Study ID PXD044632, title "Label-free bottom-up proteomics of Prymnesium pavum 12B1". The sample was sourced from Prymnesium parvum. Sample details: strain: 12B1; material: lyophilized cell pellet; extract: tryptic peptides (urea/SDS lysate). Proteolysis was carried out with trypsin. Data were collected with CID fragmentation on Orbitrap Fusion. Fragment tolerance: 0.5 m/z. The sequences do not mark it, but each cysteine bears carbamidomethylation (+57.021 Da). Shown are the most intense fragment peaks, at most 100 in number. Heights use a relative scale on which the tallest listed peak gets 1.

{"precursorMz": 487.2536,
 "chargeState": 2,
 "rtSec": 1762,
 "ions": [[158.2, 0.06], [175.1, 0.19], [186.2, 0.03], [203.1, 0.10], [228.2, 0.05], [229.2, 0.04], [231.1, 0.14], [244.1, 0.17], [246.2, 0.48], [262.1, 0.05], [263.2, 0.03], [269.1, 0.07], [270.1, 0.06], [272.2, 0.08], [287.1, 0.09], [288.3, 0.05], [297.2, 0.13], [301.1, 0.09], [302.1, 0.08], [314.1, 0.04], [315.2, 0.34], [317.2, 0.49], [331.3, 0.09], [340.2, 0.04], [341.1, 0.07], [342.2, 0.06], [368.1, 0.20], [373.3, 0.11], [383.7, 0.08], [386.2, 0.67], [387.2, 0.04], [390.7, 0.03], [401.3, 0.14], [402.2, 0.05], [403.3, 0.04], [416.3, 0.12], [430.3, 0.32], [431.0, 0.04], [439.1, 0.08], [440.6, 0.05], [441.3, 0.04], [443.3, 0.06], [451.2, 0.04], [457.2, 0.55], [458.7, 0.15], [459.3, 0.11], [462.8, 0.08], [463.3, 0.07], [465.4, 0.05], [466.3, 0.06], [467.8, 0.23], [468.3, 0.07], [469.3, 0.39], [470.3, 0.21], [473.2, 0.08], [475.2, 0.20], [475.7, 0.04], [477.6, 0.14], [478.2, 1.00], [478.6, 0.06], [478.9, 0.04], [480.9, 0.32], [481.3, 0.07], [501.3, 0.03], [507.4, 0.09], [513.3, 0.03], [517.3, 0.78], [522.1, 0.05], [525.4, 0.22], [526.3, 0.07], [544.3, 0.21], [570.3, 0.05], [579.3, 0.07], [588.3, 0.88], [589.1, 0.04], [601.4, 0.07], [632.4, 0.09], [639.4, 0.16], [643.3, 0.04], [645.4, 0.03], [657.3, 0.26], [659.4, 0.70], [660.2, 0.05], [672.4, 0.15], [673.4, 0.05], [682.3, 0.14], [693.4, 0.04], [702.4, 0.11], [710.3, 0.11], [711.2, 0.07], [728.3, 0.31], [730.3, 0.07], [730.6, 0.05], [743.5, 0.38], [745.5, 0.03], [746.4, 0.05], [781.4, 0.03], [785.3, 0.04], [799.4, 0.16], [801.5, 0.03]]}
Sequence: GDAAAASLAAR
How sure: secure, 99%
Alternative assignments: none
Mods: none | Calculated monoisotopic mass: 972.4989 Da | Explained intensity: 58% | Backbone bonds with an ion: 9 of 10 | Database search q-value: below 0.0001 | Taxon: Prymnesium parvum | Neutral mass: 972.493 Da
Annotated peaks:
175.1 y1+
246.2 y2+
317.2 y3+
430.3 y4+
517.3 y5+
588.3 y6+
659.4 y7+
801.5 y9+
401.3 y9++
244.1 b3+
315.2 b4+
386.2 b5+
457.2 b6+
544.3 b7+
657.3 b8+
728.3 b9+
799.4 b10+
570.3 y6-H2O+
297.2 b4-H2O+
368.1 b5-H2O+
439.1 b6-H2O+
639.4 b8-H2O+
710.3 b9-H2O+
781.4 b10-H2O+
287.1 a4+
478.2 prec-H2O++
387.2 b5+ isotope
711.2 b9-H2O+ isotope